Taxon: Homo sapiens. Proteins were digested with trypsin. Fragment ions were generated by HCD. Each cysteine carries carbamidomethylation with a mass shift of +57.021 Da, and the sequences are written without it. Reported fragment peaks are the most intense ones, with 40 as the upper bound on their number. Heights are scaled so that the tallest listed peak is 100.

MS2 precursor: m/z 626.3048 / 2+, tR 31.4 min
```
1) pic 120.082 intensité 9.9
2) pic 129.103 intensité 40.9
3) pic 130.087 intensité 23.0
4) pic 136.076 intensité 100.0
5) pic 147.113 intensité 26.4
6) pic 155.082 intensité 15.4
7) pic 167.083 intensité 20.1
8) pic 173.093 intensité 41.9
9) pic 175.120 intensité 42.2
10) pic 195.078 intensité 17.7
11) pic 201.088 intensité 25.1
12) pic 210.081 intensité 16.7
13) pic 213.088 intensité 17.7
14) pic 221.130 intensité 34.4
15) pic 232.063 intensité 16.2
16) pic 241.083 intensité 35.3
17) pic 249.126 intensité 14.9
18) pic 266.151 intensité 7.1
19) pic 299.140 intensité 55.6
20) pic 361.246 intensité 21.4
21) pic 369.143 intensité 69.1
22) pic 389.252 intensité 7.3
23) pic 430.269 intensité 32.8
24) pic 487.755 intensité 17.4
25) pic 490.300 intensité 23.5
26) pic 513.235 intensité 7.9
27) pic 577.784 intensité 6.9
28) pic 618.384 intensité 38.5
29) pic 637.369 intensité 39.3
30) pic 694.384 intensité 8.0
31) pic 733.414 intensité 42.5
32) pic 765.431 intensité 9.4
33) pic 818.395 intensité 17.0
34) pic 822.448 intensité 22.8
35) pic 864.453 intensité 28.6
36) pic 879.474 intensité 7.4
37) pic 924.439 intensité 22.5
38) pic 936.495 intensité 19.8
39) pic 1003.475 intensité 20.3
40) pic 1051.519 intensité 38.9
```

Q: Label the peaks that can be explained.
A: 175.120 y_1; 389.252 y_3; 490.300 y_4; 637.369 y_5; 765.431 y_6; 822.448 y_7; 879.474 y_8; 936.495 y_9; 1051.519 y_10; 201.088 b_2; 173.093 a_2; 120.082 imm. F

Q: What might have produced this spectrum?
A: AEDGGGQFTTIR [very high]

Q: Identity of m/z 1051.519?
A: mz=1051.519; ion=y_10; description=the last 10 residues (DGGGQFTTIR), charge 1+